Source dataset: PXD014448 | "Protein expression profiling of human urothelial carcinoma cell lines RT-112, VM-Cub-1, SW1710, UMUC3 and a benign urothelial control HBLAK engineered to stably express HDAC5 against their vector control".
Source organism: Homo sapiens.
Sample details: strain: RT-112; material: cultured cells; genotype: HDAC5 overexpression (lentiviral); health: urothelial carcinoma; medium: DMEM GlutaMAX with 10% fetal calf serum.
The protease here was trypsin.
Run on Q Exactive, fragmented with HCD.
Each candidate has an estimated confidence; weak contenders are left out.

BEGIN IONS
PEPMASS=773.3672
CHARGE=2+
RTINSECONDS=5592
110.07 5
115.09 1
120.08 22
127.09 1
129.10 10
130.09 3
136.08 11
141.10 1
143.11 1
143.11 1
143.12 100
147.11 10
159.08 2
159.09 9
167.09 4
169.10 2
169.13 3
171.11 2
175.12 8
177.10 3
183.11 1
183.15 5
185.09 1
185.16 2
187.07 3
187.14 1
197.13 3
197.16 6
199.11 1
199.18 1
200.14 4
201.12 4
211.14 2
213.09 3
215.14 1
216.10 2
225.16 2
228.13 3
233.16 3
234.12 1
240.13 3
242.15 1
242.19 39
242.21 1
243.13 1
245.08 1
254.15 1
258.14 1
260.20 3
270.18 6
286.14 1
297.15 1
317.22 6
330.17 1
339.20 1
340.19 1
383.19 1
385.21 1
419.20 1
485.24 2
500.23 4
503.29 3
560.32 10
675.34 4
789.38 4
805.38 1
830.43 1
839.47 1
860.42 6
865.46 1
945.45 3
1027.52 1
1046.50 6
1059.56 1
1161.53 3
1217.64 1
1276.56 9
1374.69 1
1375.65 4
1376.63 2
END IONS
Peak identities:
m/z 129.10: y1-H2O
m/z 130.09: y1-NH3
m/z 143.12: a1
m/z 147.11: y1
m/z 159.09: Imm-W
m/z 171.11: b1
m/z 242.19: a2
m/z 260.20: y2
m/z 270.18: b2
m/z 317.22: y3
m/z 385.21: b3
m/z 500.23: b4
m/z 503.29: y4
m/z 560.32: y5
m/z 675.34: y6
m/z 789.38: y7
m/z 860.42: y8
m/z 1046.50: y9
m/z 1161.53: y10
m/z 1276.56: y11
Interpretation: (+57.02)-IVDDWANDGWGLK
Estimated confidence: probable
Also possible: -
Modified residues: carbamidomethylation on the N-terminus
Monoisotopic mass: 1544.7260 Da
Share of listed intensity explained: 61%
Backbone bonds with an ion: 12 of 12
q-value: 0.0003
Measured neutral mass: 1544.720 Da